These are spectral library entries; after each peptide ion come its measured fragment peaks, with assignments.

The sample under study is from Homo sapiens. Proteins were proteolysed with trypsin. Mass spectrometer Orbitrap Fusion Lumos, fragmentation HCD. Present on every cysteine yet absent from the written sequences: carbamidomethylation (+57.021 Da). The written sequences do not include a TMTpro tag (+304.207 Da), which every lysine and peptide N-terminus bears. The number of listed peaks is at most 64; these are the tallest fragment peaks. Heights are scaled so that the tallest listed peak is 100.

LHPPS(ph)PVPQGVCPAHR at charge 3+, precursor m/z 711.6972
169.133	3	?
175.118	6	y1
178.396	6	?
179.048	5	?
226.118	4	internal PQ
264.133	8	?
266.149	4	?
278.182	6	b2++
292.132	3	?
305.214	3	cleaved tag
326.708	4	b3++
361.237	3	?
362.110	4	internal PPS(ph)
390.303	3	a1
409.745	36	b5-H3PO4++
418.298	14	b1
418.751	3	?
432.259	4	?
436.276	3	?
444.274	3	?
451.319	5	?
458.271	5	b6-H3PO4++
460.254	3	?
480.267	6	y4
491.278	5	?
493.734	4	?
493.808	13	?
502.813	5	?
507.806	10	b7-H3PO4++
511.252	22	y9++
516.811	4	?
527.362	10	a2
530.236	9	?
542.797	22	?
554.354	4	?
555.357	49	b2
556.794	10	b7++
558.231	4	internal PPS(ph)PV
640.297	5	y5
643.824	6	y12-H3PO4++
662.363	4	?
662.410	6	?
662.866	7	?
679.036	21	parent-H3PO4+++
685.040	6	?
702.373	7	?
740.876	11	y14-H3PO4++
749.881	5	?
789.864	8	y14++
796.386	13	y7
801.441	6	?
818.483	7	b5-H3PO4
847.385	3	?
870.462	3	?
924.445	6	y8
986.609	3	?
1003.487	3	?
1004.471	6	y9-NH3
1014.603	3	b7-H3PO4
1021.497	100	y9
1120.564	3	y10
1217.618	27	y11
1286.640	3	y12-H3PO4
1383.692	5	y13-H3PO4
Conf.: confident, 99%

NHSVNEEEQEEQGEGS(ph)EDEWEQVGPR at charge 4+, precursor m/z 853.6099
159.091	29	imm. W
175.118	12	y1
178.395	17	?
240.097	16	internal EQ-H2O
241.081	14	?
258.108	13	internal EQ
272.171	22	y2
278.661	10	b2++
313.172	13	b3-H2O++
322.178	18	b3++
329.192	100	y3
369.140	11	internal EEQ-H2O
371.119	12	?
387.150	9	internal EEQ
419.257	13	b1
428.261	29	y4
428.733	18	b5++
493.254	21	b6++
500.161	9	?
556.318	58	b2
557.183	7	?
557.775	37	b7++
622.297	56	b8++
630.810	13	?
643.348	13	b3
647.372	8	?
685.361	59	y6
686.325	42	b9++
704.885	23	?
736.849	8	?
741.842	8	b10-H2O++
742.337	13	b10-NH3++
742.416	23	b4
750.847	40	b10++
751.348	43	b10++ isotope
756.420	74	?
769.406	57	?
790.928	19	?
804.924	82	?
806.862	12	b11-NH3++
813.928	9	?
815.368	34	b11++
815.424	10	?
818.395	18	?
821.094	24	?
821.730	8	?
824.383	8	?
856.459	11	b5
871.384	8	?
871.440	52	y7
879.398	9	b12++
879.898	20	?
907.906	8	b13++
972.427	15	b14++
982.471	8	y8-H2O
985.499	11	b6
1000.481	25	y8
1114.543	15	b7
1115.511	38	y9
1213.996	8	?
1222.506	14	?
1243.585	18	b8
1370.592	28	y12-H3PO4
1556.655	14	y14-H3PO4
Conf.: confident, 99%